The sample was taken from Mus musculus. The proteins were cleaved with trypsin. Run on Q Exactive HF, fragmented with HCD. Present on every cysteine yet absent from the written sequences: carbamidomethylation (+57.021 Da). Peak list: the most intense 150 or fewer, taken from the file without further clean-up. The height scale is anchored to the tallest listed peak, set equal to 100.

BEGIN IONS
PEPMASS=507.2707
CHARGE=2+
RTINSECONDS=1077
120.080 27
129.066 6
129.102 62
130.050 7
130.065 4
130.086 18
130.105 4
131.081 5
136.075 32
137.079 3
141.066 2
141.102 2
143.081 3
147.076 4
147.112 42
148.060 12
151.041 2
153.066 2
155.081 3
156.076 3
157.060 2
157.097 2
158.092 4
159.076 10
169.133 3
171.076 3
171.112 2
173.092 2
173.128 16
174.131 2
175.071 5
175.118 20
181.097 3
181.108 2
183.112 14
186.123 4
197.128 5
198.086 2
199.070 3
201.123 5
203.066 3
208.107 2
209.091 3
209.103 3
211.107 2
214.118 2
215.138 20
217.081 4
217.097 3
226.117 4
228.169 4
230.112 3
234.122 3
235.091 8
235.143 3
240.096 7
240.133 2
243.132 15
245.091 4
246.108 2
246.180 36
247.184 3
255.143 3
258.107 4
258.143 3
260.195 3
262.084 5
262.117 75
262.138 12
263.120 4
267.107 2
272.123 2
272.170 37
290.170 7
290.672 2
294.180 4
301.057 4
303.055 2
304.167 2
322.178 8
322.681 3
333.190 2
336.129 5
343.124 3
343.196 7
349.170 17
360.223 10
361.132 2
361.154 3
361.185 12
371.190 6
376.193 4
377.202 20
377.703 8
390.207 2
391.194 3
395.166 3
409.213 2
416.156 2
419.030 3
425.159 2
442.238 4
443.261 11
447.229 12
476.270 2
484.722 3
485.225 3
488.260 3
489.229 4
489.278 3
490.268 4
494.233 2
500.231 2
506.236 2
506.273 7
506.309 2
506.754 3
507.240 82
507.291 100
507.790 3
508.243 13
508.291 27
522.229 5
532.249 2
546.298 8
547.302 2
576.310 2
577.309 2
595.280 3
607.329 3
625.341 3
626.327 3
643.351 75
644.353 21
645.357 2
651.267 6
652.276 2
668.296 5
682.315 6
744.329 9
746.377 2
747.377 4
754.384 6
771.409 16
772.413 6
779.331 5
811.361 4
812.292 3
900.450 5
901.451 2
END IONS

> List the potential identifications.
IEQPVANSR (prob. 0.99)

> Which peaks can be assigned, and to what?
175.118 y1, 376.193 y3, 447.229 y4, 546.298 y5, 643.351 y6, 322.178 y6++, 771.409 y7, 900.450 y8, 243.132 b2, 371.190 b3, 158.092 y1-NH3, 625.341 y6-H2O, 626.327 y6-NH3, 754.384 y7-NH3, 377.202 y7-H2O++, 215.138 a2, 343.196 a3, 322.681 y6++ isotope, 377.703 y7-H2O++ isotope, 547.302 y5 isotope, 644.353 y6 isotope, 645.357 y6 2nd isotope, 772.413 y7 isotope, 901.451 y8 isotope